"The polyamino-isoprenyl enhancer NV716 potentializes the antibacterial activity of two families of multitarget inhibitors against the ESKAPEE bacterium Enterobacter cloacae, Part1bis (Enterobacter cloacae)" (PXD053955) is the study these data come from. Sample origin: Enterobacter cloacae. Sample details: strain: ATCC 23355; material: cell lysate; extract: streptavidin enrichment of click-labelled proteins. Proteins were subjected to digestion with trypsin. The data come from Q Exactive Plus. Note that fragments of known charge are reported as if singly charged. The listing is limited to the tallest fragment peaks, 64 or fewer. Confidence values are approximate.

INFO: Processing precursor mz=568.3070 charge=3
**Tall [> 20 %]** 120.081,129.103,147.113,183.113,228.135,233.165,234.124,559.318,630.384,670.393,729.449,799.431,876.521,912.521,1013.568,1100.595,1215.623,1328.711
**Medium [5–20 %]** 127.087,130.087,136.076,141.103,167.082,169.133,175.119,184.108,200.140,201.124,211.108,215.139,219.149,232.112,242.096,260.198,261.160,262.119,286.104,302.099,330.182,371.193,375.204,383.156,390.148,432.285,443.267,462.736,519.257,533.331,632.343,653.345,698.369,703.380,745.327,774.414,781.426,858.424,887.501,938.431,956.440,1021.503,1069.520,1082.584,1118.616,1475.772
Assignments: 147.113 = y1 +K; 260.198 = y2 +L; 432.285 = y4 +TA; 533.331 = y5 +T; 670.393 = y6 +H; 799.431 = y7 +E; 912.521 = y8 +I; 1013.568 = y9 +T; 1100.595 = y10 +S; 1215.623 = y11 +D; 1328.711 = y12 +I; 1475.772 = y13 +F; 228.135 = b2 +IN; 375.204 = b3 +F; 129.103 = y1-H2O; 130.087 = y1-NH3; 781.426 = y7-H2O; 1082.584 = y10-H2O; 211.108 = b2-NH3; 200.140 = a2; 215.139 = int. TI; 233.165 = int. FI-CO; 234.124 = int. NF-CO; 261.160 = int. FI; 262.119 = int. NF; 120.081 = F immonium
Best match: INFIDSTIEHTTALK
Confidence in the match: 0.99
PTMs: none | Molecular formula: C76H123N19O25 | Mass error: +3.2 ppm | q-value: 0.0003 | Protein match: Uncharacterized protein (HWQ14_14500, A0A7H8UG22) | Neutral mass: 1701.899 Da | Residues whose order the peaks leave open: I1-N2, T12-A13